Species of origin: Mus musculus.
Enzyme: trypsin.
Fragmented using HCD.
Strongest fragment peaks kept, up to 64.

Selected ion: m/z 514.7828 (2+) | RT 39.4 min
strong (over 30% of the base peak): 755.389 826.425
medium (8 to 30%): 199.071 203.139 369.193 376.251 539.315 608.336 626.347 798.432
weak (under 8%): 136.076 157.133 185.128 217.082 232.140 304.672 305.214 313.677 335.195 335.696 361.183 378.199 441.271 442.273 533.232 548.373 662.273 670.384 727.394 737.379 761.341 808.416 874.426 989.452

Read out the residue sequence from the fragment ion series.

The precursor at m/z 514.7828, charge 2+, has a neutral mass of 1027.551 Da.

b ladder as read from the N-terminus, with a proton (1.007) as the base:
b1 376.251: +375.244 = A with the terminal +304.21
b2 539.315: +163.064 = Y
b3 626.347: +87.032 = S
b4 755.389: +129.042 = E
b5 826.425: +71.036 = A
Step from the final b ion to the whole peptide (MH+ - H2O): 184.12 = a gap, perhaps A + L/I

These singly charged ions give only part of the sequence: (+304.21)-AYSEA[184.12].

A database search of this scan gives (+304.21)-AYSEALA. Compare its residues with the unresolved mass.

LA weighs 184.121, for the gap of 184.12.
Peptide mass: 1027.551 Da (calculated).

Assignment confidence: very strong, 98%
Peak assignments: 203.14 y(2), 376.25 b(1), 539.32 b(2), 626.35 b(3), 755.39 b(4), 826.43 b(5), 185.13 y(2)-H2O, 608.34 b(3)-H2O, 737.38 b(4)-H2O, 808.42 b(5)-H2O, 727.39 a(4), 798.43 a(5), 199.07 int. SE-H2O, 217.08 int. SE, 136.08 imm(Y), 305.21 cleaved tag